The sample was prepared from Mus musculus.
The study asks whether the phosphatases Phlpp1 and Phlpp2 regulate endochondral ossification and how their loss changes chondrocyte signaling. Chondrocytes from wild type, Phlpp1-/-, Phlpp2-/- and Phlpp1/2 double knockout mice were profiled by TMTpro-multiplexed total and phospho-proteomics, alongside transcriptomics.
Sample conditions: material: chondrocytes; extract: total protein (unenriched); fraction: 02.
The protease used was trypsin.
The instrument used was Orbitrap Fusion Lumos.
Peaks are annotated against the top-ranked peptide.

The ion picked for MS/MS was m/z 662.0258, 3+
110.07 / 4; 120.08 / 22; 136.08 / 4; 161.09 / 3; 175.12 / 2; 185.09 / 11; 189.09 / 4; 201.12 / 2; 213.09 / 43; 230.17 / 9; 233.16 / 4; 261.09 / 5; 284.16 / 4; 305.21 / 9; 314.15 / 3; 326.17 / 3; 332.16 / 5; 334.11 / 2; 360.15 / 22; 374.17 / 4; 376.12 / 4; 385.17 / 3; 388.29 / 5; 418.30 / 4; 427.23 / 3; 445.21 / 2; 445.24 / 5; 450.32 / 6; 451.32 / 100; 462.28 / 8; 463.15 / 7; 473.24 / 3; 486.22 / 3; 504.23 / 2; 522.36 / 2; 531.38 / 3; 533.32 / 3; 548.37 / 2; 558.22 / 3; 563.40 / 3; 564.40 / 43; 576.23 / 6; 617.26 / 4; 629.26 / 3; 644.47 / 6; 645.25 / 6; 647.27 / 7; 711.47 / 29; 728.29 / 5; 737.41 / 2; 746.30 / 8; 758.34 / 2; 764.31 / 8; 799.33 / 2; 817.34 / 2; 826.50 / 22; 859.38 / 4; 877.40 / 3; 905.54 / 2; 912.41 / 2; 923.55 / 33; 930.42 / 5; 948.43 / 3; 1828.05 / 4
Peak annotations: 451.32: y1+, 564.40: y2+, 711.47: y3+, 826.50: y4+, 923.55: y5+, 462.28: y5++, 189.09: b2+, 504.23: b5+, 764.31: b7+, 877.40: b8+, 948.43: b9+, 905.54: y5-H2O+, 284.16: b3-H2O+, 486.22: b5-H2O+, 617.26: b6-H2O+, 746.30: b7-H2O+, 859.38: b8-H2O+, 930.42: b9-H2O+, 161.09: a2+, 185.09: internal PD-CO, 201.12: internal SI, 213.09: internal PD, 261.09: internal ME, 326.17: internal LPD, 334.11: internal SDM, 360.15: internal PDF, 374.17: internal MEL, 376.12: internal DME, 445.21: internal MELA, 463.15: internal SDME, 473.24: internal LPDF, 120.08: imm(F), 305.21: whole tag
Proposed peptides:
1) TSISDMELALPDFLK(tmtpro) - 99%
Calculated monoisotopic mass: 1983.0559 Da | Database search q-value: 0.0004 | Species: Mus musculus | Residues the ladder does not order: T1-S2, I3-D5, M6-E7